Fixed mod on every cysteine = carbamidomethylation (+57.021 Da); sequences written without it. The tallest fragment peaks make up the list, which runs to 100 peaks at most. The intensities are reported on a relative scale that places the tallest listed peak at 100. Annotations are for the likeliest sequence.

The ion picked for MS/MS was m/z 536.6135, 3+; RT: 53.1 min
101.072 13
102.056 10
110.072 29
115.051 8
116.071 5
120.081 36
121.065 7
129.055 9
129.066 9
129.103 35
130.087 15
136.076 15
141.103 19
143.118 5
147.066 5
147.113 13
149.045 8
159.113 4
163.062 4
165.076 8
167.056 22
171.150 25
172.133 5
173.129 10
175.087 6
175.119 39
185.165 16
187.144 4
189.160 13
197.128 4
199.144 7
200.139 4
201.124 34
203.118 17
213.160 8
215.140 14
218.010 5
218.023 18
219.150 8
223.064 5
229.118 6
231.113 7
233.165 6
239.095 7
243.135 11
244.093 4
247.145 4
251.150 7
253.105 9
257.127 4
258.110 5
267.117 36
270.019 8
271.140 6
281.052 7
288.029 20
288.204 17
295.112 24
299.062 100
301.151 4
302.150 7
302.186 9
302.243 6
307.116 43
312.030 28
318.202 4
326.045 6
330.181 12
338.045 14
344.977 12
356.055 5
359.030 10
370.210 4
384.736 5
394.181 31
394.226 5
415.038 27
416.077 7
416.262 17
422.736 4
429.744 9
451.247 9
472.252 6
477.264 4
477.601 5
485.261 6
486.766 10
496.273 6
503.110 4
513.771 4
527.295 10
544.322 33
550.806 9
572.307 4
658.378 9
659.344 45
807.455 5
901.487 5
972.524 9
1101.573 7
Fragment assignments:
- y(1) +R, 175.12
- y(2) +L, 288.20
- y(3) +Q, 416.26
- y(4) +Q, 544.32
- y(5) +D, 659.34
- y(5)^2, 330.18
- y(6) +K[+114.0429], 901.49
- y(6)^2, 451.25
- y(7) +A, 972.52
- y(7)^2, 486.77
- y(8) +E, 1101.57
- b(2) +M[+15.9949]F, 295.11
- b(3) +V, 394.18
- y(4)-NH3, 527.30
- b(2)-CH4SO, 231.11
- b(5)-CH4SO, 572.31
- a(2), 267.12
- QQL internal, 370.21
- imm Q, 101.07
- imm E, 102.06
- imm F, 120.08
Putative peptide: M[+15.9949]FVLEAK[+114.0429]DQQLR (99%)
Share of listed intensity explained: 30%; Backbone bonds with an ion: 10 of 11; Source protein: Disrupted in schizophrenia 1 protein (DISC1, Q9NRI5); Position in protein: 476-487; Taxon: Homo sapiens; Neutral mass: 1606.819 Da

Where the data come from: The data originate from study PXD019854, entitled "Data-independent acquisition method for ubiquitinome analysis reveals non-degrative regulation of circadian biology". Sampled organism(s): Homo sapiens. Recorded for this sample: strain: U2OS; material: cells; treatment: MG132 (proteasome inhibitor); dose: 10 µM; time: 4 h; medium: DMEM with 10% fetal bovine serum; extract: diGly (K-ε-GG) antibody enrichment; fraction: pool P2. Protease used: trypsin. Mass spectrometer Q Exactive, fragmentation HCD.